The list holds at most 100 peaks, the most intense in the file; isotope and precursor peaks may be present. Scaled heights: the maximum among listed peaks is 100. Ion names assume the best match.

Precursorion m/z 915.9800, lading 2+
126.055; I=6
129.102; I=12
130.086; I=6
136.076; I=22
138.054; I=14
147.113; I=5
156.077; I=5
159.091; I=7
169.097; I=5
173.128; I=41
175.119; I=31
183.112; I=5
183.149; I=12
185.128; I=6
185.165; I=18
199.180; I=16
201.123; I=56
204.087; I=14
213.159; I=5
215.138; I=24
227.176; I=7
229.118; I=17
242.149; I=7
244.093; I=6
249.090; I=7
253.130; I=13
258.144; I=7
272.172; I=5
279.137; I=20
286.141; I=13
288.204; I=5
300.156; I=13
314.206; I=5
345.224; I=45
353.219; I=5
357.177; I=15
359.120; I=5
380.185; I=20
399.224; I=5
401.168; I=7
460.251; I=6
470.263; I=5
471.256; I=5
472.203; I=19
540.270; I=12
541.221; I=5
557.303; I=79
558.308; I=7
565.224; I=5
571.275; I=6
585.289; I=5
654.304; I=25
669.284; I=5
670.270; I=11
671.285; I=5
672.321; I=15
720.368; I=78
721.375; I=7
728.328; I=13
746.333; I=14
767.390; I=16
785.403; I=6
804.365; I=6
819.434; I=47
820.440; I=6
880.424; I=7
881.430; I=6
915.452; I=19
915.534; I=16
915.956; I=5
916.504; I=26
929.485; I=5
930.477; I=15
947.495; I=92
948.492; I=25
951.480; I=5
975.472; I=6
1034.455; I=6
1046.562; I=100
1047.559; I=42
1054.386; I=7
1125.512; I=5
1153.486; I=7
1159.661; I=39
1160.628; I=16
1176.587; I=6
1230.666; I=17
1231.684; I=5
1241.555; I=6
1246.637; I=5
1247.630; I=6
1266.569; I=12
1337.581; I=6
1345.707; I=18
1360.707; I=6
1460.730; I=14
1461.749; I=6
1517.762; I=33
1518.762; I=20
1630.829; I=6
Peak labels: 175.12 y1, 288.20 y2, 345.22 y3, 460.25 y4, 557.30 y5, 720.37 y6, 819.43 y7, 947.50 y8, 1046.56 y9, 1345.71 y12, 1460.73 y13, 1517.76 y14, 1630.83 y15, 201.12 b2, 314.21 b3, 672.32 b7, 785.40 b8, 540.27 y5-NH3, 929.49 y8-H2O, 930.48 y8-NH3, 183.11 b2-H2O, 353.22 b4-H2O, 654.30 b7-H2O, 767.39 b8-H2O, 173.13 a2, 185.13 int AL, 185.17 int LV-CO, 199.18 int LL-CO, 213.16 int LV, 227.18 int LL, 286.14 int LGD, 300.16 int DAL, 359.12 int GDDA, 399.22 int LLGD, 401.17 int LGDD, 136.08 imm Y, 558.31 y5 M+1, 721.38 y6 M+1, 820.44 y7 M+1, 948.49 y8 M+1, 1047.56 y9 M+1, 1518.76 y14 M+1
Peptide call: SLLGDDALVQVYPDGIR
Probability: 99%
Also possible: none close
Intensity explained: 63%
Observed mass: 1829.945 Da
Residues the ladder does not order: S1-L2, D6-A7

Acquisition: Organism(s): Homo sapiens. The technique used to fragment the peptides was HCD.